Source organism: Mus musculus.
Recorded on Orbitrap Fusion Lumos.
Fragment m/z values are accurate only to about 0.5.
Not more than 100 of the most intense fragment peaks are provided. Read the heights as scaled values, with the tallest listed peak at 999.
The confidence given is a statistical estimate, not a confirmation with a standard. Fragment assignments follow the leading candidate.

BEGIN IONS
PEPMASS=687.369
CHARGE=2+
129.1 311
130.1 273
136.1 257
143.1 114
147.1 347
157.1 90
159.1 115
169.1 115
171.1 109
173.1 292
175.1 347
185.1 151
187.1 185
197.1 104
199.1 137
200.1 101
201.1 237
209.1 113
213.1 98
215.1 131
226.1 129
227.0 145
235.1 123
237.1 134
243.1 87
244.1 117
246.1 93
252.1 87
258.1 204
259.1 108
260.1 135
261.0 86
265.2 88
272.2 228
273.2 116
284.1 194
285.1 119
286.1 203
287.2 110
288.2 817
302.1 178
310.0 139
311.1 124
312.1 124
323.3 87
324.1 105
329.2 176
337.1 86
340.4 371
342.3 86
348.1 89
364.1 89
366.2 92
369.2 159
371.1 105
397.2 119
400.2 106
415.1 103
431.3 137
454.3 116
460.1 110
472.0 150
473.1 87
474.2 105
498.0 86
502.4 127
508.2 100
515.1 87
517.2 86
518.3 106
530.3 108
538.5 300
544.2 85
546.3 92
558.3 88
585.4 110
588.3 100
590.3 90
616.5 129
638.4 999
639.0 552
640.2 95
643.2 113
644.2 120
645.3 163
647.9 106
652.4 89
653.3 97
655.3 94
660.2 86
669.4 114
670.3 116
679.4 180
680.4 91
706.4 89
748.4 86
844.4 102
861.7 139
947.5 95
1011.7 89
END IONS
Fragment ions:
  638.4 p-H3PO4^2
  340.4 y6^2
  175.1 y1
  538.5 y10-H3PO4^2
  173.1 a2
  201.1 b2
  284.1 b3-H2O
  679.4 y6
  302.1 b3
  329.2 y3
  215.1 y2-NH3
  397.2 b4-H2O
  947.5 b9-H3PO4
  680.4 y6 iso1
  748.4 y7-H3PO4
Call: TVTLLS[Phospho]PPRPGR (confidence 99%)
Mods: phosphorylation on S6
Molecular formula: C57H101N18O19P
Bond coverage: 5 of 11
Protein match: Protocadherin-8 (Pcdh8, Q7TSK3)
Protein's organism: Mus musculus